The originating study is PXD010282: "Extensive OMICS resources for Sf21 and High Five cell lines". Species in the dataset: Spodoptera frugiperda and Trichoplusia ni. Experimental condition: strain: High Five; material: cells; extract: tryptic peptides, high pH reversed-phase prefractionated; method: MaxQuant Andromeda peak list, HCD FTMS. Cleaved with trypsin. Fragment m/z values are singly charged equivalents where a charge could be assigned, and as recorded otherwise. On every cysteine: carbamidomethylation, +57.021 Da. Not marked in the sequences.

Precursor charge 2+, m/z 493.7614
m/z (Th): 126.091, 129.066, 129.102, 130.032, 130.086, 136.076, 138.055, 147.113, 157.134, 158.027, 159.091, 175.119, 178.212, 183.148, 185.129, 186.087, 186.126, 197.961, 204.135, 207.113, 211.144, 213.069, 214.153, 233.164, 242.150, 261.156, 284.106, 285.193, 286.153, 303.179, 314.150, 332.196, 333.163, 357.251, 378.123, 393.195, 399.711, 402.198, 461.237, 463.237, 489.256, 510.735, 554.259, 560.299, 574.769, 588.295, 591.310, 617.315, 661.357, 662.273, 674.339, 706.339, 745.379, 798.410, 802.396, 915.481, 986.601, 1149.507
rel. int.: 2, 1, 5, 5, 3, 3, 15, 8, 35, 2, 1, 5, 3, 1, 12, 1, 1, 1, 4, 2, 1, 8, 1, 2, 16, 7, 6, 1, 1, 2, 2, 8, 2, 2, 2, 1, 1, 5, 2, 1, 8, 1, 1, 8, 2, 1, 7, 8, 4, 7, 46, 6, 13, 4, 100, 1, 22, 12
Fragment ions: 129.07 internal-GA | 157.13 a2 | 159.09 imm W | 175.12 y1 | 185.13 b2 | 186.09 internal-GAG | 214.15 a3 | 242.15 b3 | 286.15 y3-NH3 | 303.18 y3 | 489.26 y4 | 560.30 y5 | 617.32 y6 | 674.34 y7 | 745.38 y8 | 802.40 y9 | 915.48 y10
Likeliest peptide: ALGAGGAWAGR - 99%
Chemical formula: C43H67N15O12; Theoretical neutral mass: 985.5094 Da; Share of listed intensity explained: 60%; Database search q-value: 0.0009; Protein's organism: Trichoplusia ni; Order not fixed by the main ion series: A9-G10